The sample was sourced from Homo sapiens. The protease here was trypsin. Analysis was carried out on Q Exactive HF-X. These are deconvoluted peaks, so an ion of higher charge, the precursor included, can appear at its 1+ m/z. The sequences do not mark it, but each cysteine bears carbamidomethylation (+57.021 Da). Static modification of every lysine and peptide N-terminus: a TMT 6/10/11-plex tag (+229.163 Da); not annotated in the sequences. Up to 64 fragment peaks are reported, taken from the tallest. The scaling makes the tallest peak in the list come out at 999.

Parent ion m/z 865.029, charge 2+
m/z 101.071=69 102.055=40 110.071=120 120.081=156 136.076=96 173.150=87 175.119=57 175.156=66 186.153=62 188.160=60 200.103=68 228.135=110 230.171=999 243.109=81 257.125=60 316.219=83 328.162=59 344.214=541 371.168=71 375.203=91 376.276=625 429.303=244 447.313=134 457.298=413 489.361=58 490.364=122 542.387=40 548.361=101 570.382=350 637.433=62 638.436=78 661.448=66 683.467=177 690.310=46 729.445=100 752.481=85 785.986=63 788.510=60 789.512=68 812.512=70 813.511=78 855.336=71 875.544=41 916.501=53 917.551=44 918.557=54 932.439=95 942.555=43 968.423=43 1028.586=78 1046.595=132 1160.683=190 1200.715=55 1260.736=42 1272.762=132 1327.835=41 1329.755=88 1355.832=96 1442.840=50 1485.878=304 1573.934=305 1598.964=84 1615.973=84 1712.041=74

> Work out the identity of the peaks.
788.51 [y5], 917.55 [y6], 1046.60 [y7], 1272.76 [y9], 344.21 [b1], 457.30 [b2], 570.38 [b3], 683.47 [b4], 812.51 [b5], 1355.83 [b8], 1028.59 [y7-H2O], 316.22 [a1], 429.30 [a2], 542.39 [a3], 1327.84 [a8], 102.06 [immonium E], 230.17 [whole tag]

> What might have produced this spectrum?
{"NIILEEGKEIL": "99%"}

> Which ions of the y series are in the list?
y5, y6, y7 and y9.

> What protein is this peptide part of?
Cofilin-1 (CFL1, P23528), residues 46 to 56.